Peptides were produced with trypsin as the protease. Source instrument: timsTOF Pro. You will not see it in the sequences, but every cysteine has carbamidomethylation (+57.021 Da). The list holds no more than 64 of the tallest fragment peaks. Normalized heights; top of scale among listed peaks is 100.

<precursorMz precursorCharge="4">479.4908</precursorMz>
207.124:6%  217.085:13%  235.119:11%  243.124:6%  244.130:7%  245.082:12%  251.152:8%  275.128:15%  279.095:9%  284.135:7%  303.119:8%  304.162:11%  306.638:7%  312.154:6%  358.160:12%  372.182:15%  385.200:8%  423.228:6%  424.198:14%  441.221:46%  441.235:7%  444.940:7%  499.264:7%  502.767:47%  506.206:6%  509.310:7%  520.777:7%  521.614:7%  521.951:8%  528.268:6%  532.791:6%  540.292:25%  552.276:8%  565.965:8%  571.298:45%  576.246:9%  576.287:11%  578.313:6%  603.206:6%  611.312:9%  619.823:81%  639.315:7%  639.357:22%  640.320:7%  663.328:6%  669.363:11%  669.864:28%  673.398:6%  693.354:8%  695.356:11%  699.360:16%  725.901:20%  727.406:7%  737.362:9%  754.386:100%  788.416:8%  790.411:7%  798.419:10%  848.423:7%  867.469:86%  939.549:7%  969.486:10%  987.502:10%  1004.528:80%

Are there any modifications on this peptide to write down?
Nope.

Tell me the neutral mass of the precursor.
Result 1913.934 Da; calc: (m/z − 1.00728) × 4.

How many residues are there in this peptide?
Residues: 16.

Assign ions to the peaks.
754.39,y6
867.47,y7
619.82,y10++
1004.53,y8
502.77,y8++
441.22,y3
571.30,y9++
540.29,y4
639.36,y5
725.90,y12++
699.36,int. PHHIDV
424.20,y3-NH3
358.16,int. DEL
304.16,y2
669.36,y11++
235.12,int. PH
987.50,y8-NH3
611.31,y10-NH3++
737.36,y6-NH3
251.15,int. HI
207.12,int. PH-CO

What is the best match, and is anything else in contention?
GYDELVPHHIDVVHER [confident]

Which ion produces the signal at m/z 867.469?
Ion: y7. m/z: 867.469. Corresponds to the last 7 residues (IDVVHER), charge 1+.